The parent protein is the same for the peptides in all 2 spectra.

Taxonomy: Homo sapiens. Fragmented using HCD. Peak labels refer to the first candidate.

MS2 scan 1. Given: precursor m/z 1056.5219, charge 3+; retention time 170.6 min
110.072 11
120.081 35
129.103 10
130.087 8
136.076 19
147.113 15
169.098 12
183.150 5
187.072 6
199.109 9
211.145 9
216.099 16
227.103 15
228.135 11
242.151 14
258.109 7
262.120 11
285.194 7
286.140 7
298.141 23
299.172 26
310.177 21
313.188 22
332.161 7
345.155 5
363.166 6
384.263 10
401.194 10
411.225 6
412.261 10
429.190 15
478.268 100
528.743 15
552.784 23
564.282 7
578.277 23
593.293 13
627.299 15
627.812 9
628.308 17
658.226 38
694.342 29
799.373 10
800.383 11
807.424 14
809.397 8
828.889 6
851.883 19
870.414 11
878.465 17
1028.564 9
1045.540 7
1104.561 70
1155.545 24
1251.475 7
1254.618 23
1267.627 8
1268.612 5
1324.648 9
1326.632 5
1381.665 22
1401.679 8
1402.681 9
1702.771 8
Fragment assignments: 147.11 (y1), 310.18 (y2), 478.27 (y4), 593.29 (y5), 694.34 (y6), 807.42 (y7), 878.47 (y8), 1104.56 (y10), 552.78 (y10++), 1267.63 (y11), 1324.65 (y12), 1381.67 (y13), 429.19 (b4), 799.37 (b8), 870.41 (b9), 528.74 (b11++), 1155.55 (b12), 578.28 (b12++), 1254.62 (b13), 627.81 (b13++), 1401.68 (b14), 129.10 (y1-H2O), 130.09 (y1-NH3), 800.38 (b16-NH3++), 828.89 (b17-NH3++), 401.19 (a4), 169.10 (int(PA)), 187.07 (int(GE)), 199.11 (int(PE-CO)), 216.10 (int(NT)), 227.10 (int(PE)), 228.14 (int(VAG)), 258.11 (int(AGE)), 262.12 (int(FN)), 286.14 (int(GEV)), 298.14 (int(PEA)), 332.16 (int(PAY)), 345.16 (int(FNT-H2O)), 363.17 (int(FNT)), 411.23 (int(PEAI)), 627.30 (int(PEAITD)), 110.07 (Imm-H), 120.08 (Imm-F), 136.08 (Imm-Y), 1402.68 (b14 isotope)
Top hit: SFGHPSSVAGEVVFNTGLGGYPEAITDPAYK (confident)

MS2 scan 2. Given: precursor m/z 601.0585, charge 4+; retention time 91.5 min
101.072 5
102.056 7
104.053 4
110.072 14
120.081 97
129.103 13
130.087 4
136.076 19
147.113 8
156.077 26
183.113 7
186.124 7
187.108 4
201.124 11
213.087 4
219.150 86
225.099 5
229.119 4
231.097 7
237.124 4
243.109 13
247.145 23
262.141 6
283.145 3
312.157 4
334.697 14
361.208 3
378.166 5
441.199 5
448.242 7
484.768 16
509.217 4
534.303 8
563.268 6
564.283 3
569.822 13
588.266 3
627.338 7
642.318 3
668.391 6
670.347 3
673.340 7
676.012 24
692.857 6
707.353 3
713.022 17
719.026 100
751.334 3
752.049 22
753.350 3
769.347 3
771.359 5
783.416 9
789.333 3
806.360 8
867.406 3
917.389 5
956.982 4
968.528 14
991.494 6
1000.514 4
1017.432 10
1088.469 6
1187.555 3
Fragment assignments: 156.08 (y1), 243.11 (y2), 668.39 (y6), 334.70 (y6++), 783.42 (y7), 968.53 (y9), 484.77 (y9++), 534.30 (y10++), 569.82 (y11++), 627.34 (y12++), 692.86 (y13++), 676.01 (y19+++), 719.03 (y20+++), 752.05 (y21+++), 247.15 (b2), 867.41 (b16++), 225.10 (y2-H2O), 219.15 (a2), 183.11 (int(IS-H2O)), 186.12 (int(GK)), 201.12 (int(IS)), 229.12 (int(VE)), 102.06 (Imm-E), 104.05 (Imm-M), 110.07 (Imm-H), 120.08 (Imm-F)
Top hit: FVEGAREVEMDAVGKDGRVISH (confident)

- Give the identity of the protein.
  Carbamoyl-phosphate synthase [ammonia], mitochondrial (CPS1, P31327).

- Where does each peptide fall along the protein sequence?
  SFGHPSSVAGEVVFNTGLGGYPEAITDPAYK (60-90), FVEGAREVEMDAVGKDGRVISH (1169-1190).

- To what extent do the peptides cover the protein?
  Covered: 53 of 1500 residues = 4%.